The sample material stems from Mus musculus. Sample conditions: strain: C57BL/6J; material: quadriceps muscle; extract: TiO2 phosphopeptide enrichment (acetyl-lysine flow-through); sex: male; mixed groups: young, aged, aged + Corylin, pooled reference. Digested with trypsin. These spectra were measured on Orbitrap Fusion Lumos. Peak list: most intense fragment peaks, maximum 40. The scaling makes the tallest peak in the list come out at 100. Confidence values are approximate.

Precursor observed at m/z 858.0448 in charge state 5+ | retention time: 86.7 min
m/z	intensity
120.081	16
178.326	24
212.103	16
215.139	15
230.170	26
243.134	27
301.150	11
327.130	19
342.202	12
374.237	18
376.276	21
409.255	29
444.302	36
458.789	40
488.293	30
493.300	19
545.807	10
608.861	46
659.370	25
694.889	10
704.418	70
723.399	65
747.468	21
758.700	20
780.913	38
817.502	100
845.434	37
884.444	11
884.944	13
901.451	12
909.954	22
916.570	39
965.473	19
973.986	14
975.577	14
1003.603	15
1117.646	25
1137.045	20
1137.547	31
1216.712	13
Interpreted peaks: 376.276 is y1 +K(tmt), 747.468 is y4 +SQR, 374.237 is y4²⁺, 975.577 is y6 +LD, 488.293 is y6²⁺, 545.807 is y7²⁺ +D, 659.370 is y9²⁺ +NI, 694.889 is y10²⁺ +A, 723.399 is y11²⁺ +G, 780.913 is y12²⁺ +D, 845.434 is y13²⁺ +E, 909.954 is y14²⁺ +E, 973.986 is y15²⁺ +Q, 1137.045 is y18²⁺ +PND, 444.302 is b2 +(tmt)-TL, 704.418 is b4 +PY, 817.502 is b5 +L, 916.570 is b6 +V, 1003.603 is b7 +S, 1117.646 is b8 +N, 1216.712 is b9 +V, 965.473 is y15-NH3²⁺, 212.103 is internal-PN, 215.139 is internal-IE-CO, 243.134 is internal-IE, 301.150 is internal-VSN, 327.130 is internal-DPN, 342.202 is internal-VIE, 230.170 is whole tag, 1137.547 is y18²⁺+i
First choice: (tmt)-TLPYLVSNVIELLDVDPNDQEEDGANIDLDSQRK(tmt)
How sure: 99%
Modified residues: a TMT 6/10/11-plex tag on the N-terminus and a TMT 6/10/11-plex tag on K34
Error: -3.1 ppm
Intensity explained: 78%
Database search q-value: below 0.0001
Protein match: 26S proteasome regulatory subunit 6A (Psmc3, O88685)
Observed mass: 4285.188 Da
Residues whose order the peaks leave open: T1-L2, P3-Y4, I10-D16, P17-D19, N26-I27, L29-D30, S31-R33